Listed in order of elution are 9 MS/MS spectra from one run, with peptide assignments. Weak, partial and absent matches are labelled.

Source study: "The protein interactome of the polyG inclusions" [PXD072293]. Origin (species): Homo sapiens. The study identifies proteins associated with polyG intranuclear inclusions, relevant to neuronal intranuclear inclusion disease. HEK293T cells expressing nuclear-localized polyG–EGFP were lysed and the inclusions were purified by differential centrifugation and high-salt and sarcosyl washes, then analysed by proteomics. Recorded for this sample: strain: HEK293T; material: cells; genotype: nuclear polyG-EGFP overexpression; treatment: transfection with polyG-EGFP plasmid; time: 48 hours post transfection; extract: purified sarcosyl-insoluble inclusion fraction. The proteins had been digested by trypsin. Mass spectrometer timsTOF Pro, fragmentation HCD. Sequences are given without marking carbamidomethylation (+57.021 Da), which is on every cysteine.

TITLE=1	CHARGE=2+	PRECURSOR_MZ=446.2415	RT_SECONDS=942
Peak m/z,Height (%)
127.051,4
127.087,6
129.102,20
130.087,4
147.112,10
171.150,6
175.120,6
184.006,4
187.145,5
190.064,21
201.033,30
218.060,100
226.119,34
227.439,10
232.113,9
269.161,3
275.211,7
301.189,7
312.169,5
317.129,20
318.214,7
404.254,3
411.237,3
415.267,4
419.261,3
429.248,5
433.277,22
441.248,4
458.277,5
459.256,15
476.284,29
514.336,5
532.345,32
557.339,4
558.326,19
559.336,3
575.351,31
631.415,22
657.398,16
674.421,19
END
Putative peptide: GCVVGTK[Carbamyl]K (90%)
Share of listed intensity explained: 60%
Cleavages seen: 6 of 7
Order taken from the database: G1-C2
Peak annotations: 218.060 = b2 | 575.351 = y5 | 476.284 = y4 | 190.064 = a2 | 129.102 = y1-H2O | 317.129 = b3 | 674.421 = y6 | 558.326 = y5-NH3 | 657.398 = y6-NH3 | 459.256 = y4-NH3 | 147.112 = y1 | 301.189 = y2-NH3 | 318.214 = y2 | 458.277 = y4-H2O | 429.248 = VGTK[Carbamyl] internal | 130.087 = y1-NH3 | 557.339 = y5-H2O | 419.261 = y3

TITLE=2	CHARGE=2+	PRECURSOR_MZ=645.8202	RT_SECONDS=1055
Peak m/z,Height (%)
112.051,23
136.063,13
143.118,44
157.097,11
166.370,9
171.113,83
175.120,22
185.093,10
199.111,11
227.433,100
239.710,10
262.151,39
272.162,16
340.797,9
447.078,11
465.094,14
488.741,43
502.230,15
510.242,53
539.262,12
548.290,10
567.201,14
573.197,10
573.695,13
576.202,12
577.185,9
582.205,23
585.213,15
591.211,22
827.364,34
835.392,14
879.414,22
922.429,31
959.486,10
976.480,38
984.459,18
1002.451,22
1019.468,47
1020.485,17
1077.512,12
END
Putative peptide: AVTPSSEAK[Carbamyl]DSR (85%)
Share of listed intensity explained: 40%
Cleavages seen: 6 of 11
Order taken from the database: A1-V2, S6-D10
Peak annotations: 171.113 = b2 | 510.242 = y9²⁺ | 1019.468 = y9 | 143.118 = a2 | 262.151 = y2 | 922.429 = y8 | 175.120 = y1 | 1002.451 = y9-NH3 | 272.162 = b3 | 835.392 = y7

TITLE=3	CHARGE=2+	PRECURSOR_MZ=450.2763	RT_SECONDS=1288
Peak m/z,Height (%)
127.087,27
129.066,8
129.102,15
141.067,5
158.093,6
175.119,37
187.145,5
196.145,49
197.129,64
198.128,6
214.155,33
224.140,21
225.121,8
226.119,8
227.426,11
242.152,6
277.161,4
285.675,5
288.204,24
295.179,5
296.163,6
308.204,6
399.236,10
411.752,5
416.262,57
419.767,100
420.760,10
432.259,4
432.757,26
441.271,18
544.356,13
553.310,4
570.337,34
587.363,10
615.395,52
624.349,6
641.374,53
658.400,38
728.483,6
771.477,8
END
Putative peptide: QLAK[Carbamyl]QIR (90%)
Share of listed intensity explained: 47%
Cleavages seen: 6 of 6
Order taken from the database: none
Peak annotations: 416.262 = y3 | 641.374 = y5-NH3 | 658.400 = y5 | 175.119 = y1 | 570.337 = y4-NH3 | 214.155 = a2 | 288.204 = y2 | 224.140 = b2-H2O | 441.271 = precursor-H2O²⁺ | 587.363 = y4 | 399.236 = y3-NH3 | 225.121 = b2-NH3 | 771.477 = y6 | 242.152 = b2 | 158.093 = y1-NH3 | 296.163 = b3-NH3 | 295.179 = b3-H2O | 285.675 = y4-NH3²⁺

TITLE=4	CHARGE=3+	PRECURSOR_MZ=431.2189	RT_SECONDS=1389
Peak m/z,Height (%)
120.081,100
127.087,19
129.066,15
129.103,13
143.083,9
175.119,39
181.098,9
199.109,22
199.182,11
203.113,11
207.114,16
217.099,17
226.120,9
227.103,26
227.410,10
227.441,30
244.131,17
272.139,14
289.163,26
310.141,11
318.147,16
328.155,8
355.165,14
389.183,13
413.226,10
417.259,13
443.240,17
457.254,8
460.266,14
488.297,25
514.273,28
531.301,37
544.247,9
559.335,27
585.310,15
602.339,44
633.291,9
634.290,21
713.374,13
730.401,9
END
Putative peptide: FSTPEQAAK[Carbamyl]NR (90%)
Share of listed intensity explained: 64%
Cleavages seen: 6 of 10
Order taken from the database: F1-E5
Peak annotations: 120.081 = immonium F | 602.339 = y5 | 175.119 = y1 | 531.301 = y4 | 514.273 = y4-NH3 | 227.103 = PE internal | 289.163 = y2 | 199.109 = TP internal | 443.240 = y3-NH3 | 217.099 = b2-H2O | 318.147 = b3-H2O | 207.114 = a2 | 585.310 = y5-NH3 | 355.165 = PEQ internal | 272.139 = y2-NH3 | 460.266 = y3 | 713.374 = y6-NH3 | 544.247 = b5-H2O | 143.083 = AA internal | 181.098 = TP-H2O internal | 730.401 = y6

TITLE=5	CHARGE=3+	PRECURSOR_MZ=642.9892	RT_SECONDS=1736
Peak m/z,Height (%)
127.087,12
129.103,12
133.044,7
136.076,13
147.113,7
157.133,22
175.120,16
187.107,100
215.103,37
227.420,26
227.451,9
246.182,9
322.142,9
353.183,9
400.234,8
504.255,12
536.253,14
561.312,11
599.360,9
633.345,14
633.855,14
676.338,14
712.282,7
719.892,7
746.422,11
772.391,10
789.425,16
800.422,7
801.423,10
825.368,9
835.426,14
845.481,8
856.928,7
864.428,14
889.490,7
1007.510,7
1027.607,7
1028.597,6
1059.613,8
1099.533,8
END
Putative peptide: DVACGANHTLVLDSQK[Carbamyl]R (40%)
Peak annotations: 187.107 = a2 | 215.103 = b2 | 789.425 = y6 | 175.120 = y1 | 676.338 = y5 | 561.312 = y4 | 772.391 = y6-NH3 | 856.928 = y15²⁺ | 133.044 = immonium C(cam)

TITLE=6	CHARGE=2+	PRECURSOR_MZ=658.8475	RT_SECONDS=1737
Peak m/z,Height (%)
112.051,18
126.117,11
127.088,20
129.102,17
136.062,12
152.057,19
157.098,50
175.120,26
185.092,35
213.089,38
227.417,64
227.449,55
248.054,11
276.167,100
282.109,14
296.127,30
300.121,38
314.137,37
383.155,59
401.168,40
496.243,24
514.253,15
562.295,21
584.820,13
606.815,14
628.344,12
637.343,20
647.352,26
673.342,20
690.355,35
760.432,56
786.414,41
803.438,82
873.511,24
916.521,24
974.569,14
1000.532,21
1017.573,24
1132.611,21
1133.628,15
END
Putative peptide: SPDTILQK[Carbamyl]DTR (90%)
Share of listed intensity explained: 65%
Cleavages seen: 8 of 10
Order taken from the database: S1-P2, K8-D9
Peak annotations: 276.167 = y2 | 803.438 = y6 | 383.155 = b4-H2O | 157.098 = a2 | 786.414 = y6-NH3 | 401.168 = b4 | 213.089 = PD internal | 300.121 = b3 | 314.137 = PDT internal | 690.355 = y5 | 185.092 = b2 | 296.127 = PDT-H2O internal | 175.120 = y1 | 916.521 = y7 | 496.243 = b5-H2O | 1017.573 = y8 | 562.295 = y4 | 1132.611 = y9 | 1000.532 = y8-NH3 | 514.253 = b5 | 282.109 = b3-H2O | 606.815 = y10-NH3²⁺

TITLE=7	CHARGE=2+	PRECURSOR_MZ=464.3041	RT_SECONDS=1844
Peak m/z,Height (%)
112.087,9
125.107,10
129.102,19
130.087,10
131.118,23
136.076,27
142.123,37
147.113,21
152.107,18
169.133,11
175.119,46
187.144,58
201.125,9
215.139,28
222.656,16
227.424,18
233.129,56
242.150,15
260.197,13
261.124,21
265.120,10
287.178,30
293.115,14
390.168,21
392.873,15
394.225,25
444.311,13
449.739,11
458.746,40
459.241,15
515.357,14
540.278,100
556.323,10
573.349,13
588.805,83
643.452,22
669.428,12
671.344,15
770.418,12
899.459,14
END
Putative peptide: LQK[Carbamyl]AALLK (40%)
Peak annotations: 147.113 = y1 | 129.102 = y1-H2O | 242.150 = b2 | 515.357 = y5 | 260.197 = y2 | 669.428 = y6-NH3 | 130.087 = y1-NH3

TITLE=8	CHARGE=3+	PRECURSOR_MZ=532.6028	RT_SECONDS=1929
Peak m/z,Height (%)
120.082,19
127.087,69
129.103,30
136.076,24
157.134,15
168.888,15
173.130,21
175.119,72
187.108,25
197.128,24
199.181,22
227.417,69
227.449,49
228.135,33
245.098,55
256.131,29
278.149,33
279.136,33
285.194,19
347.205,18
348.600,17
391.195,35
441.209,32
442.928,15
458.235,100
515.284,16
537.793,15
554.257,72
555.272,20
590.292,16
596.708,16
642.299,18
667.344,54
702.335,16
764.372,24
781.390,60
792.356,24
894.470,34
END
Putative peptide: [Carbamyl]-KTGQPM[Oxidation]INLYTDR (50%); K[Carbamyl]TGQPM[Oxidation]INLYTDR (35%)
Localization is not certain.
Peak annotations under the best match: 458.235 = b4 | 554.257 = y4 | 175.119 = y1 | 781.390 = y6 | 245.098 = PM[Oxidation] internal | 667.344 = y5 | 391.195 = y3 | 894.470 = y7 | 228.135 = IN internal | 278.149 = b5²⁺ | 441.209 = b4-NH3 | 256.131 = b2-NH3 | 136.076 = immonium Y | 764.372 = y6-NH3 | 702.335 = b6

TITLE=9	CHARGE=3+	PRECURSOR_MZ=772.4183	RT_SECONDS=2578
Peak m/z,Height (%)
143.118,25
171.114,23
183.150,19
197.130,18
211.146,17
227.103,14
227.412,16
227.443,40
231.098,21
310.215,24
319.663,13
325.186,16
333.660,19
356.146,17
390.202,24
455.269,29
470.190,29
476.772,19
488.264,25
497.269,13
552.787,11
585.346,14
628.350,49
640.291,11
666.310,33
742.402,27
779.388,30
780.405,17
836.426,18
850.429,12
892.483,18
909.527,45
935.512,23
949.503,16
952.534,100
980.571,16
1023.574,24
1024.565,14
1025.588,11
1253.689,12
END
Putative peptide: none found